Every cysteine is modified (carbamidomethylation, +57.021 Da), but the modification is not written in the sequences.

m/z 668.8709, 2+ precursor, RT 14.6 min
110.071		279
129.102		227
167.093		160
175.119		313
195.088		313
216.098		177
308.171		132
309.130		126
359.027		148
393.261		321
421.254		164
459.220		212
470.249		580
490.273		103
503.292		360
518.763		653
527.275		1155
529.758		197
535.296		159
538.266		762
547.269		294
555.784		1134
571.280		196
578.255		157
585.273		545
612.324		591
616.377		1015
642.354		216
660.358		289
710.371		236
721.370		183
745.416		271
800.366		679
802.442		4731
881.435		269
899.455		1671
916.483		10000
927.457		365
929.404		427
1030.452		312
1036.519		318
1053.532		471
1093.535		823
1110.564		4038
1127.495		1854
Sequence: LLGHNGEINTLR
Probability: 0.99
Not ruled out: none found
Modifications: none; Chemical formula: C57H97N19O18; Error: +1.0 ppm; Bonds covered: 9 of 11; Observed mass: 1335.727 Da; Stretches of unproven order: N9-L11
Ion assignments: 110.07 (imm H) | 167.09 (int. GH-28) | 175.12 (y1) | 195.09 (int. GH) | 216.10 (int. NT) | 308.17 (int. LGH) | 309.13 (int. GHN) | 393.26 (a4) | 421.25 (b4) | 503.29 (y4) | 518.76 (y9-17^2+) | 527.28 (y9^2+) | 535.30 (b5) | 547.27 (y10-17^2+) | 555.78 (y10^2+) | 612.32 (y11^2+) | 616.38 (y5) | 660.36 (p-17^2+) | 721.37 (b7) | 745.42 (y6) | 802.44 (y7) | 899.46 (y8-17) | 916.48 (y8) | 1036.52 (y9-17) | 1053.53 (y9) | 1093.54 (y10-17) | 1110.56 (y10)

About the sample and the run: Source species: Polytomella sp. SAG 198.80. Experimental condition: strain: SAG 198.80; material: cells; medium: HBP medium with butyrate (1 gC/L); time: exponential growth phase. The peptides come from proteins digested with trypsin. Instrument for these spectra: Q Exactive HF.